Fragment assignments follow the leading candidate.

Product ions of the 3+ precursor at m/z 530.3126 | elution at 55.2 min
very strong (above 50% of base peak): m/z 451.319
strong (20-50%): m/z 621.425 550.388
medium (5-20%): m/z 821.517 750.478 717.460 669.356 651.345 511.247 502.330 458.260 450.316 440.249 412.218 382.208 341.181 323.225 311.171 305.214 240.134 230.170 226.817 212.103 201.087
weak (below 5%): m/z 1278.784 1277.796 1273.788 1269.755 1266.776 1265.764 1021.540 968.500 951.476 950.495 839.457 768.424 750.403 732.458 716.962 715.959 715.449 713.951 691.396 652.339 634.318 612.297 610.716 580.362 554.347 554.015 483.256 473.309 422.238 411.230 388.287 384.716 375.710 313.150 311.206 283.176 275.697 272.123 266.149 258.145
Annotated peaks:
201.087  int. AE
212.103  int. PN
240.134  b3-H2O
258.145  b3
272.123  int. AEA
275.697  y2^2
305.214  intact tag
311.171  int. PNV
313.150  int. TPN
382.208  int. PNVA
412.218  int. VTPN
440.249  b5-H2O
451.319  y1
458.260  b5
511.247  int. PNVAE
550.388  y2
621.425  y3
651.345  b7-H2O
669.356  b7
732.458  y4-H2O
768.424  b8
839.457  b9
950.495  b10-H2O
951.476  b10-NH3
968.500  b10
Proposed peptide: VGTVTPNVAEAVK[+304.2071], probability 0.99
Mods: a TMTpro tag on K13; Chemical formula: C64[13C]7H122N16[15N]2O22; Theoretical neutral mass: 1587.9157 Da; Mass error: +0.2 ppm; Matched intensity: 65%; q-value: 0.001; Precursor neutral mass: 1587.916 Da; Order taken from the database: V1-T3, V4-T5, P6-N7

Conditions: Proteins were proteolysed with trypsin. The experiment used Orbitrap Fusion Lumos as its mass spectrometer.